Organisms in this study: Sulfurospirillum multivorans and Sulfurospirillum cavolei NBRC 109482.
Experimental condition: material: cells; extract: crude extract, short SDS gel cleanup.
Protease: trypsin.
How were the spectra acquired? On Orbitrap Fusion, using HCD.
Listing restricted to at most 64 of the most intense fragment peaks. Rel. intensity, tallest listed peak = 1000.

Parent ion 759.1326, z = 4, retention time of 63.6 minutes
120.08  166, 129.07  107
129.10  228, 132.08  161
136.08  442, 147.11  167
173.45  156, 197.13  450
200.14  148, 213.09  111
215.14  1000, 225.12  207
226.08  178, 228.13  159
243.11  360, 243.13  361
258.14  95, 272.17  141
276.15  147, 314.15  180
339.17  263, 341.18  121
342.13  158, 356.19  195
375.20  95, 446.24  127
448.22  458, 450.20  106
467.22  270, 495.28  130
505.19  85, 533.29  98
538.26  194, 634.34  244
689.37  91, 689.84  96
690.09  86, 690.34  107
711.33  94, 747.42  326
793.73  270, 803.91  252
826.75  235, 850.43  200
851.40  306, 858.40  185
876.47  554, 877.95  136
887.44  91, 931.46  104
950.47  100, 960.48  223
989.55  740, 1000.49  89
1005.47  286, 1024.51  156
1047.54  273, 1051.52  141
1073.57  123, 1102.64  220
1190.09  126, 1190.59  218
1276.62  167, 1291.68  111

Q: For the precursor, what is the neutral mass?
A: 3032.501 Da, obtained as 4 × (m/z − 1.00728).

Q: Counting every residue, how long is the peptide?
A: Peptide length = 26 residues.

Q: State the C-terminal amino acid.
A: Lysine, i.e. K.

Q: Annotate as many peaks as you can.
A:
m/z 147.11: y1
m/z 276.15: y2
m/z 533.29: y4
m/z 634.34: y5
m/z 747.42: y6
m/z 876.47: y7
m/z 989.55: y8
m/z 495.28: y8 2+
m/z 1102.64: y9
m/z 803.91: y13 2+
m/z 1047.54: y17 2+
m/z 1190.09: y20 2+
m/z 793.73: y20 3+
m/z 826.75: y21 3+
m/z 850.43: y22 3+
m/z 243.13: b2
m/z 129.10: y1-H2O
m/z 258.14: y2-H2O
m/z 689.37: y11-NH3 2+
m/z 225.12: b2-H2O
m/z 339.17: b3-H2O
m/z 467.22: b4-H2O
m/z 538.26: b5-H2O
m/z 215.14: a2
m/z 200.14: internal IN-CO
m/z 213.09: internal PD
m/z 228.13: internal IN
m/z 243.11: internal NQ
m/z 314.15: internal NQA
m/z 341.18: internal PDK
m/z 342.13: internal PDE
m/z 356.19: internal INQ
m/z 505.19: internal PDEY
m/z 120.08: F immonium
m/z 136.08: Y immonium
m/z 1190.59: y20 2+ 13C

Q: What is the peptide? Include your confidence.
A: EINQAVGNNPDKFPDEYIIELTKEEK, 0.99
Probable second peptide in the scan: VLTMNNQQALITVGDNINYR/3 at m/z 759.73, with y7 851.40, y8 950.47, b9 1000.49, y9 1051.52